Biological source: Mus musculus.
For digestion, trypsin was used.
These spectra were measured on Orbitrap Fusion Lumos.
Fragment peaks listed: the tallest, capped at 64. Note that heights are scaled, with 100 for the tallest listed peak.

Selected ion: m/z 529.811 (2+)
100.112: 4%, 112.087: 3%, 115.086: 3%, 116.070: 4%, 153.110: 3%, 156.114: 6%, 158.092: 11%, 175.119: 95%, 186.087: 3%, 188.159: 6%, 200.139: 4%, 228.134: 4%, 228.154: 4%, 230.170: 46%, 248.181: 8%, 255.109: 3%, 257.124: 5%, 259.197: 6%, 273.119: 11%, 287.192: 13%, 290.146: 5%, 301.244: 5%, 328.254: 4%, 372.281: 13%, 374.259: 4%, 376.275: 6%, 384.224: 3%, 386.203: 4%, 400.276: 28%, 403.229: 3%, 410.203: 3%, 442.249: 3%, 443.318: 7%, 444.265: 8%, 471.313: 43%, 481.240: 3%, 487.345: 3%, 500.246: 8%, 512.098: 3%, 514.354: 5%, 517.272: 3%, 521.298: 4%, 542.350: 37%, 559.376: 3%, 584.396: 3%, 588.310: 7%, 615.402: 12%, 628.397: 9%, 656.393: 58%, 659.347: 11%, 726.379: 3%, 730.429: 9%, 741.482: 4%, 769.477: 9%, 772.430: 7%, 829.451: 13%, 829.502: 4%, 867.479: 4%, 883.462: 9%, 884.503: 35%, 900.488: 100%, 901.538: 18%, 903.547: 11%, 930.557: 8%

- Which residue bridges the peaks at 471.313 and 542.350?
  For a gap of 71.037, the match is alanine (A), with residue mass 71.037.

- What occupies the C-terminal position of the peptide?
  R, arginine.

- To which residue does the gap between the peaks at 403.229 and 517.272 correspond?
  Measured gap 114.043 versus residue mass 114.043: a match to asparagine (N).

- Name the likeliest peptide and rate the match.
  (+229.16)-QIANIDR
P(correct): 0.95

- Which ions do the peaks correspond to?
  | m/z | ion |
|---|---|
| 112.09 | imm R-NH3 |
| 158.09 | y1-NH3 |
| 175.12 | y1 |
| 186.09 | internal AN |
| 200.14 | internal NI-CO |
| 228.13 | internal NI |
| 230.17 | tag ion |
| 273.12 | y2-NH3 |
| 290.15 | y2 |
| 386.20 | y3-NH3 |
| 403.23 | y3 |
| 443.32 | a2 |
| 471.31 | b2 |
| 500.25 | y4-NH3 |
| 514.35 | a3 |
| 517.27 | y4 |
| 521.30 | parent-NH3++ |
| 542.35 | b3 |
| 588.31 | y5 |
| 628.40 | a4 |
| 656.39 | b4 |
| 741.48 | a5 |
| 769.48 | b5 |
| 867.48 | b6-NH3 |
| 884.50 | b6 |

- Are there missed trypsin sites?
  No.

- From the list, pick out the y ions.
  y1, y2, y3, y4 and y5.